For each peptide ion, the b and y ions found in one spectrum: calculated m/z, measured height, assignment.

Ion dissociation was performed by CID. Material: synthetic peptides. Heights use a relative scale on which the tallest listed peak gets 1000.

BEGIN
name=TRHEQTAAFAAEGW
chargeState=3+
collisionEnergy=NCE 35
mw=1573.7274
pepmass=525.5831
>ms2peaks
205.097;140 y1+
262.119;180 y2+
391.161;50 y3+
412.704;20 b7++
448.223;40 b8++
462.198;40 y4+
557.275;190 b10++
592.794;230 b11++
657.315;650 b12++
685.826;1000 b13++
END

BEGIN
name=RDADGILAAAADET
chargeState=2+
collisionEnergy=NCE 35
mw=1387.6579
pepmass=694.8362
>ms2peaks
249.108;20 y2+
343.172;20 b3+
364.135;60 y3+
371.198;20 b7++
406.717;30 b8++
435.172;120 y4+
442.235;130 b9++
458.199;150 b4+
477.754;270 b10++
506.209;310 y5+
513.272;150 b11++
515.221;20 b5+
570.786;200 b12++
577.246;320 y6+
628.305;370 b6+
635.307;1000 b13++
648.284;270 y7+
741.389;440 b7+
761.368;260 y8+
812.426;670 b8+
874.452;10 y9+
883.463;850 b9+
931.473;30 y10+
954.500;620 b10+
1025.537;400 b11+
1046.500;20 y11+
1140.564;160 b12+
END

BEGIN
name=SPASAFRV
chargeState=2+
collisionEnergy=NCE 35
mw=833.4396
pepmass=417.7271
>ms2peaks
185.092;415 b2+
246.650;24 y4++
256.129;488 b3+
274.187;98 y2+
290.166;12 y5++
325.685;183 y6++
343.161;342 b4+
359.188;610 b7++
374.211;1000 y7++
421.256;24 y3+
492.293;622 y4+
561.267;73 b6+
579.325;1000 y5+
650.362;939 y6+
717.368;24 b7+
747.415;24 y7+
END

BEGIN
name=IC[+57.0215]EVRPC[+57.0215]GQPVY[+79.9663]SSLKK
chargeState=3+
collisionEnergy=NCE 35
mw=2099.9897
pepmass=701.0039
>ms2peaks
274.122;120 b2+
275.208;20 y2+
388.292;10 y3+
403.165;70 b3+
452.731;20 y7++
458.212;30 b7++
475.324;20 y4+
486.723;20 b8++
501.257;640 y8++
502.233;300 b4+
550.752;450 b9++
562.356;50 y5+
593.797;20 y10++
599.279;80 b10++
648.813;70 b11++
658.334;180 b5+
673.812;60 y11++
722.339;180 y12++
770.328;40 b12++
800.389;200 y13++
805.386;170 y6+
849.923;400 y14++
857.360;30 b14++
904.454;50 y7+
913.902;30 b15++
914.445;1000 y15++
915.418;170 b7+
972.439;30 b8+
977.949;30 b16++
994.460;420 y16++
1001.507;520 y8+
1100.498;390 b9+
1186.587;10 y10+
END

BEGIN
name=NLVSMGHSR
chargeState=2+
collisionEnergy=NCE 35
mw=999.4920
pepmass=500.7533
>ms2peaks
175.119;20 y1+
228.134;240 b2+
228.619;20 y4++
262.151;60 y2+
294.140;20 y5++
327.203;390 b3+
337.656;30 y6++
370.181;10 b7++
387.190;400 y7++
399.210;60 y3+
414.235;60 b4+
443.732;80 y8++
456.231;220 y4+
545.275;20 b5+
587.272;140 y5+
602.297;10 b6+
674.304;1000 y6+
739.356;60 b7+
773.372;740 y7+
826.388;30 b8+
END

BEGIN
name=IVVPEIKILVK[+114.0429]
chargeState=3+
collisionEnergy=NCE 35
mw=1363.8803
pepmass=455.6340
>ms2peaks
213.160;340 b2+
261.156;160 y1+
312.228;130 b3+
357.747;10 y5++
360.224;120 y2+
409.281;20 b4+
414.289;100 y6++
446.797;90 b8++
473.308;20 y3+
503.339;40 b9++
527.337;740 y8++
538.324;20 b5+
552.873;40 b10++
576.871;1000 y9++
586.392;20 y4+
626.405;160 y10++
651.408;30 b6+
779.503;10 b7+
827.571;10 y6+
892.587;50 b8+
END

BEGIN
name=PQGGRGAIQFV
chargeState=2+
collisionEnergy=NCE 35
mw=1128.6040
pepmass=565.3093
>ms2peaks
226.119;190 b2+
265.155;280 y2+
277.146;10 b6++
283.140;20 b3+
312.664;20 b7++
369.206;70 b8++
393.213;90 y3+
424.243;230 y8++
433.236;900 b9++
496.263;60 b5+
506.297;1000 y4+
516.783;100 y10++
553.284;10 b6+
624.321;120 b7+
737.405;510 b8+
847.478;30 y8+
865.464;550 b9+
904.500;480 y9+
1012.532;30 b10+
1032.558;40 y10+
END

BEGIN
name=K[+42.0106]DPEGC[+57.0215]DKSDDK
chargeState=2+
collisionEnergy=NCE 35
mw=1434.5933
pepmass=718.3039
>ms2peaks
262.140;100 y2+
286.140;120 b2+
377.167;10 y3+
464.199;30 y4+
486.708;10 b8++
512.235;50 b4+
569.257;10 b5+
575.738;1000 y10++
592.294;150 y5+
633.251;10 y11++
645.251;60 b11++
707.321;40 y6+
729.287;20 b6+
844.314;80 b7+
867.351;30 y7+
924.373;160 y8+
1150.468;460 y10+
1174.468;180 b10+
1265.495;10 y11+
1289.495;80 b11+
END

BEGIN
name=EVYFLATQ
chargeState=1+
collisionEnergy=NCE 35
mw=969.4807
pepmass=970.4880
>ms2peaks
319.161;45 y3+
392.182;45 b3+
432.245;112 y4+
539.250;90 b4+
579.314;180 y5+
652.334;506 b5+
723.371;1000 b6+
742.377;191 y6+
824.419;798 b7+
841.445;11 y7+
END

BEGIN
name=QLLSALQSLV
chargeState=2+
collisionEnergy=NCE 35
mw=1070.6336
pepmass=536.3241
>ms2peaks
242.150;30 b2+
318.202;121 y3+
355.234;91 b3+
442.266;91 b4+
446.261;273 y4+
513.303;1000 b5+
559.345;91 y5+
626.387;242 b6+
717.414;91 y7+
754.446;273 b7+
841.478;242 b8+
954.562;152 b9+
END

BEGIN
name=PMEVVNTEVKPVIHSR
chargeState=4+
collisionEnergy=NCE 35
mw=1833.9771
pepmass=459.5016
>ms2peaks
171.436;38 y4+++
175.119;19 y1+
200.109;154 y3++
229.101;404 b2+
256.651;58 y4++
262.151;211 y2+
279.508;38 y7+++
312.531;308 y8+++
354.711;538 y6++
355.545;58 y9+++
358.143;288 b3+
389.228;288 y10+++
399.210;423 y3+
418.759;231 y7++
427.242;423 y11+++
468.293;135 y8++
493.288;154 y13+++
512.294;173 y4+
525.285;981 b14+++
532.814;404 y9++
536.302;231 y14+++
556.280;308 b5+
564.292;154 b10++
579.982;577 y15+++
583.338;1000 y10++
611.362;77 y5+
612.818;58 b11++
640.359;846 y11++
662.352;135 b12++
670.323;154 b6+
689.894;558 y12++
708.415;481 y6+
739.428;442 y13++
771.371;77 b7+
803.949;173 y14++
836.510;19 y7+
900.413;38 b8+
999.482;19 b9+
END